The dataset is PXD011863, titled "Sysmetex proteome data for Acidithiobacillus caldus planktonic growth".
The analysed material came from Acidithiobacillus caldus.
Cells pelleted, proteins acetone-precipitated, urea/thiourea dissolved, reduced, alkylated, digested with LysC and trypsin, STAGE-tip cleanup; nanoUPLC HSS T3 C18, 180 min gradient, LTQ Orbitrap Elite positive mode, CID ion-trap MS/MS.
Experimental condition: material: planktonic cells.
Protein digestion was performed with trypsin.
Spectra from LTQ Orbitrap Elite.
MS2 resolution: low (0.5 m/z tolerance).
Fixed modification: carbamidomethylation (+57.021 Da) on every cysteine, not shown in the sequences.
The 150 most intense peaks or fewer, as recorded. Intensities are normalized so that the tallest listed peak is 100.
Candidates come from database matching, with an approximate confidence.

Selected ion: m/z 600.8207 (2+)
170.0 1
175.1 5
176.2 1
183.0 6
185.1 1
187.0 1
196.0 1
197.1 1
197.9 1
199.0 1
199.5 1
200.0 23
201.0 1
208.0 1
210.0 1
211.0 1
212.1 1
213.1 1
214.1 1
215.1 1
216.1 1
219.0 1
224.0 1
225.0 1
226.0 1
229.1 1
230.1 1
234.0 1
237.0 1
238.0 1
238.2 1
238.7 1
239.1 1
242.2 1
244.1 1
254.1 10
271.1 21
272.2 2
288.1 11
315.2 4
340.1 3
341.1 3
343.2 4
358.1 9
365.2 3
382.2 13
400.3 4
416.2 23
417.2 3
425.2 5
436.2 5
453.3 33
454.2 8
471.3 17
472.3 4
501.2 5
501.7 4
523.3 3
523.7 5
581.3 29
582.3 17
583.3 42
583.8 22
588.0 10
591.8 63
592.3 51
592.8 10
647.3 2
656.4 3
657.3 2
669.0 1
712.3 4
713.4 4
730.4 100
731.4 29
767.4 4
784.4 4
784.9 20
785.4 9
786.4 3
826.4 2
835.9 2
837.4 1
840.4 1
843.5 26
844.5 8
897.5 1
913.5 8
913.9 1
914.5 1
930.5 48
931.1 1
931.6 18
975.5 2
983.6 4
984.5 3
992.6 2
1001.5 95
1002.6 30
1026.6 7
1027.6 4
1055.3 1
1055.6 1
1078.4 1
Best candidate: AQASIQGEQLR, 99%
PTMs: none
Formula: C49H85N17O18
Calculated monoisotopic mass: 1199.6258 Da
Mass error: +0.8 ppm
Intensity explained: 69%
Cleavages seen: 8 of 10
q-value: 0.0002
Source protein: Nucleotide-binding protein BAE27_10585 (BAE27_10585, A0A1E7YLL1)
Residues: 119-129
Annotated peaks: 175.1 = y1; 183.0 = b2-17; 200.0 = b2; 254.1 = b3-17; 271.1 = b3; 288.1 = y2; 340.1 = b4-18; 341.1 = b4-17; 358.1 = b4; 416.2 = y3; 417.2 = y3 isotope; 453.3 = b5-18; 471.3 = b5; 472.3 = b5 isotope; 501.2 = y9^2+; 581.3 = b6-18; 591.8 = p-18^2+; 656.4 = b7; 712.3 = y6-18; 730.4 = y6; 731.4 = y6 isotope; 767.4 = b8-18; 785.4 = b8; 786.4 = b8 isotope; 826.4 = y7-17; 843.5 = y7; 844.5 = y7 isotope; 913.5 = b9 or y8-17; 930.5 = y8; 983.6 = y9-18; 1001.5 = y9; 1002.6 = y9 isotope; 1026.6 = b10; 1027.6 = b10 isotope